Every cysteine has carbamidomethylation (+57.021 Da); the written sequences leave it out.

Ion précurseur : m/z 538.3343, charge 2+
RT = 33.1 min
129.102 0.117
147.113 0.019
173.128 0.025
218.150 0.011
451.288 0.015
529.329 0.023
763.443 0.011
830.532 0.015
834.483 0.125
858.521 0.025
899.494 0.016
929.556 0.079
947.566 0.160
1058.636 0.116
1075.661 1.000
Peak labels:
1075.661 → prec
947.566 → y_8
834.483 → y_7
129.102 → y_1-H2O
929.556 → b_8
858.521 → b_7
529.329 → prec-H2O^2+
147.113 → y_1
218.150 → y_2
763.443 → y_6
Sequence: KLAERFLAK 99%
Modified residues: none
Chemical formula: C50H86N14O12
Theoretical neutral mass: 1074.6550 Da
Precursor mass error: -0.9 ppm
Bonds covered: 5 of 8

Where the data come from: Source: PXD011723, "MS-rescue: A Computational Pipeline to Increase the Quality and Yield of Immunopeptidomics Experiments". The biological source of the sample is Homo sapiens. The experiment did not involve protease digestion of the sample. Instrument used: Orbitrap Fusion Lumos.